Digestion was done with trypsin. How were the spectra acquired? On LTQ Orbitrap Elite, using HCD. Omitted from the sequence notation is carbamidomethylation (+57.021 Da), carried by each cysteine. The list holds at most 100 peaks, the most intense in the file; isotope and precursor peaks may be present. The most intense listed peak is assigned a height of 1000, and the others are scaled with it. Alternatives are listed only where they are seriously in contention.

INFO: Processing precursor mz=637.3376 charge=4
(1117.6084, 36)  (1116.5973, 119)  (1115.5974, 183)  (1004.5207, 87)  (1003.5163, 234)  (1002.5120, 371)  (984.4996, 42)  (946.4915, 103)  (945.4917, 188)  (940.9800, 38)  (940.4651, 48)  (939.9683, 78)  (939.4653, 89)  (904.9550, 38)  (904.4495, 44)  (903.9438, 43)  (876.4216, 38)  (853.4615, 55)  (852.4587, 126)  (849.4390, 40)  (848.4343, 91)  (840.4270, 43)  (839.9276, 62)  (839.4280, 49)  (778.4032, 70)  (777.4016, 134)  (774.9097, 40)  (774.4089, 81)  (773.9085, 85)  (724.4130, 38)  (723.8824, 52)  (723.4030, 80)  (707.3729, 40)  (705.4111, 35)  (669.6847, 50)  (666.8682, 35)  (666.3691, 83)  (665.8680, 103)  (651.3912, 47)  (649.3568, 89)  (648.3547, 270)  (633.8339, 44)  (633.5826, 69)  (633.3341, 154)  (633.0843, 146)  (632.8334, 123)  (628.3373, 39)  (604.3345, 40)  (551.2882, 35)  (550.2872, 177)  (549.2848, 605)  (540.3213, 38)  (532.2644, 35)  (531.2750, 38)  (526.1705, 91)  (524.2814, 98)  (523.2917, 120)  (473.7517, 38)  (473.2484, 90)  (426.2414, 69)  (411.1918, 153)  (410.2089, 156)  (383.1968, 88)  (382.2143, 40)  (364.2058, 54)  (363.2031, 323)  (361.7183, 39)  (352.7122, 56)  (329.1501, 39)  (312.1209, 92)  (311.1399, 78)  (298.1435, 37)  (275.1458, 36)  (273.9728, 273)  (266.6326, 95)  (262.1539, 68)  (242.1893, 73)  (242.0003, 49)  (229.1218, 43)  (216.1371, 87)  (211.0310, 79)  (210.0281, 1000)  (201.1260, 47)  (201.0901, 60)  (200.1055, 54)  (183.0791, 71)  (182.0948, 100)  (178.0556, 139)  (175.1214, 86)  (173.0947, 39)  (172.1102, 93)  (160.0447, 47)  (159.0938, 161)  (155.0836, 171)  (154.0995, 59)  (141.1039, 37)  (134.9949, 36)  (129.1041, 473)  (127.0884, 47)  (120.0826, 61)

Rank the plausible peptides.
QAEVLKAEMTDSKLGPAEVWTSR (90%)

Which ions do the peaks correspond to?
[(175.1214, "y1"), (262.1539, "y2"), (363.2031, "y3"), (549.2848, "y4"), (275.1458, "y4++"), (648.3547, "y5"), (777.4016, "y6"), (848.4343, "y7"), (945.4917, "y8"), (473.2484, "y8++"), (1002.5120, "y9"), (1115.5974, "y10"), (665.8680, "y12++"), (773.9085, "y14++"), (839.4280, "y15++"), (903.9438, "y16++"), (939.4653, "y17++"), (200.1055, "b2"), (329.1501, "b3"), (531.2750, "y4-H2O"), (266.6326, "y4-NH3++"), (984.4996, "y9-H2O"), (182.0948, "b2-H2O"), (183.0791, "b2-NH3"), (311.1399, "b3-H2O"), (312.1209, "b3-NH3"), (410.2089, "b4-H2O"), (411.1918, "b4-NH3"), (523.2917, "b5-H2O"), (524.2814, "b5-NH3"), (651.3912, "b6-H2O"), (361.7183, "b7-H2O++"), (852.4587, "b8-NH3"), (426.2414, "b8-H2O++"), (172.1102, "a2"), (632.8334, "p-H2O++++"), (633.0843, "p-NH3++++"), (127.0884, "internal GP-CO"), (155.0836, "internal GP"), (173.0947, "internal AE-CO"), (201.0901, "internal AE"), (201.1260, "internal EV-CO"), (216.1371, "internal SK"), (229.1218, "internal EV"), (242.1893, "internal LK"), (298.1435, "internal PAE"), (159.0938, "immonium W"), (364.2058, "y3 M+1"), (473.7517, "y8++ M+1"), (550.2872, "y4 M+1"), (551.2882, "y4 M+2"), (633.3341, "p-NH3++++ M+1"), (633.5826, "p-NH3++++ M+2"), (633.8339, "p-NH3++++ M+3"), (649.3568, "y5 M+1"), (666.3691, "y12++ M+1"), (666.8682, "y12++ M+2"), (774.4089, "y14++ M+1"), (774.9097, "y14++ M+2"), (778.4032, "y6 M+1"), (839.9276, "y15++ M+1"), (840.4270, "y15++ M+2"), (849.4390, "y7 M+1"), (853.4615, "b8-NH3 M+1"), (904.4495, "y16++ M+1"), (904.9550, "y16++ M+2"), (939.9683, "y17++ M+1"), (940.4651, "y17++ M+2"), (946.4915, "y8 M+1"), (1003.5163, "y9 M+1"), (1004.5207, "y9 M+2"), (1116.5973, "y10 M+1"), (1117.6084, "y10 M+2")]

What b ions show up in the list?
b2 and b3.

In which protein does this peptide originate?
Nonsense-mediated mRNA decay factor SMG7 (Smg7, Q5RJH6), residues 11 to 33.